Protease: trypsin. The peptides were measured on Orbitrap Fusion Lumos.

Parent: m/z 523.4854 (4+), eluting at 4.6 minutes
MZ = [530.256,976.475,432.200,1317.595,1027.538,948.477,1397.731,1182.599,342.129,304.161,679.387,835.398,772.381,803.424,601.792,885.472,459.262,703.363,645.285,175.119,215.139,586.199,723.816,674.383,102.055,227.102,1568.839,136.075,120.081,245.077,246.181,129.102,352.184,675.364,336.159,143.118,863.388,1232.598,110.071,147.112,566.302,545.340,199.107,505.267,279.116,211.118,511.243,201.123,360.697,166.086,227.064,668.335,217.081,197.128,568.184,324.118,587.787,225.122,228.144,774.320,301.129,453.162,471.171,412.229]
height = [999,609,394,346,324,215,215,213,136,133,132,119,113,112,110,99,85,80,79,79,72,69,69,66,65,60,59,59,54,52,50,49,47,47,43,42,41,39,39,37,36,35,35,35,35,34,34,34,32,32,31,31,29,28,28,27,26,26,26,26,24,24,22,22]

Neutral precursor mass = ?
2089.912 Da [(m/z − 1.00728) × 4].

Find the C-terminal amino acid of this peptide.
Arginine, i.e. R.

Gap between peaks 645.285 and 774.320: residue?
The spacing of 129.035 matches glutamate (E), whose residue mass is 129.043.

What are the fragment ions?
- 175.119: y1 +R
- 304.161: y2 +E
- 530.256: y4 +PE
- 645.285: y5 +D
- 774.320: y6 +E
- 228.144: b2 +AR
- 412.229: b4 +PS
- 566.302: b6 +PG
- 703.363: b7 +H
- 352.184: b7++
- 863.388: b8 +C[Carbamidomethyl]
- 432.200: b8++
- 976.475: b9 +L
- 601.792: b11++ +PE
- 1317.595: b12 +D
- 723.816: b13++ +E
- 211.118: b2-NH3
- 675.364: a7
- 835.398: a8
- 948.477: a9
- 199.107: int(PE-CO)
- 217.081: int(ED-CO)
- 227.064: int(ED-H2O)
- 227.102: int(PE)
- 245.077: int(ED)
- 324.118: int(PED-H2O)
- 342.129: int(PED)
- 471.171: int(PEDE)
- 586.199: int(PEDED)
- 102.055: imm(E)
- 110.071: imm(H)

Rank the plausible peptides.
ARPSPGHC[Carbamidomethyl]LPEDEDPEER
Posterior probability: 99%
Runners-up: -

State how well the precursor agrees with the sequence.
m/z (calc) = 523.4854; error = +0.1 ppm.